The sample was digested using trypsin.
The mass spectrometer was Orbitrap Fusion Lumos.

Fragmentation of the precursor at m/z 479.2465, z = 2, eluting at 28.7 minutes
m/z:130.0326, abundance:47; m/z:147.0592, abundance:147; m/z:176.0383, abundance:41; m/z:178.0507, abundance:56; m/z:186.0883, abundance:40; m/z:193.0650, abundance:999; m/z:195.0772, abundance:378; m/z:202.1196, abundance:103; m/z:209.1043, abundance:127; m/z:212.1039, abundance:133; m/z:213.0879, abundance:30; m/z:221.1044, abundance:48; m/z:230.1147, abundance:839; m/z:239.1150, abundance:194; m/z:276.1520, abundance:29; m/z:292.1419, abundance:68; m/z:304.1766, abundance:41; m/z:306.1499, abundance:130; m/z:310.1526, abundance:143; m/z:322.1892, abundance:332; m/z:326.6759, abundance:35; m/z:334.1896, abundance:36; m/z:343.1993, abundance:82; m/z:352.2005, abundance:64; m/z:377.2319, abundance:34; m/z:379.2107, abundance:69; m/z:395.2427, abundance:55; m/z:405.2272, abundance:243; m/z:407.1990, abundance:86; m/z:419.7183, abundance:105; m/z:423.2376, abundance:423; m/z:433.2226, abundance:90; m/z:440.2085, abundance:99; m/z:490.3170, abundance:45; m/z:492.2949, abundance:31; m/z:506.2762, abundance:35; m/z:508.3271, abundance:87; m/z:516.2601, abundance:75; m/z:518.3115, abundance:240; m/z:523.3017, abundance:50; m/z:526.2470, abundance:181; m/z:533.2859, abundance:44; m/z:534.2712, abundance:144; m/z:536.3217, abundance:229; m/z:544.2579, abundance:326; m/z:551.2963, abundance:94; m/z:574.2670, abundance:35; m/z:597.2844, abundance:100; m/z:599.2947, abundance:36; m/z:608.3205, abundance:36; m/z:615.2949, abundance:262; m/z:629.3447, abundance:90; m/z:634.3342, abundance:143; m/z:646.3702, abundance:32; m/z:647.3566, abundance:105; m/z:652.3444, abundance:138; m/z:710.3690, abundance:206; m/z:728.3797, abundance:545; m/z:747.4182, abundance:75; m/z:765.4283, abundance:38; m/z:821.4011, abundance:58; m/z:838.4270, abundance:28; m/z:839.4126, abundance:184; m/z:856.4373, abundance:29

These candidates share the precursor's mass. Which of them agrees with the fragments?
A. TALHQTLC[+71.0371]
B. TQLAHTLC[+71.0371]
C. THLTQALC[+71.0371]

B

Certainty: very strong
Peak labels: 193.0650 is y1; 230.1147 is b2; 728.3797 is y6; 423.2376 is int(LAHT); 322.1892 is int(LAH); 544.2579 is y4; 615.2949 is y5; 710.3690 is y6-H2O; 239.1150 is int(HT); 839.4126 is y7-NH3; 526.2470 is y4-H2O; 534.2712 is b5-NH3; 310.1526 is int(AHT); 634.3342 is b6-H2O; 652.3444 is b6; 212.1039 is b2-H2O; 306.1499 is y2; 209.1043 is int(AH); 419.7183 is y7-H2O(2+); 202.1196 is a2; 597.2844 is y5-H2O; 551.2963 is b5; 407.1990 is y3; 343.1993 is b3; 747.4182 is b7-H2O; 292.1419 is int(AHT-H2O); 352.2005 is int(HTL); 523.3017 is a5; 221.1044 is int(HT-H2O); 533.2859 is b5-H2O; 765.4283 is b7; 334.1896 is int(HTL-H2O); 326.6759 is b6(2+); 213.0879 is b2-NH3; 856.4373 is y7; 276.1520 is b5(2+); 838.4270 is y7-H2O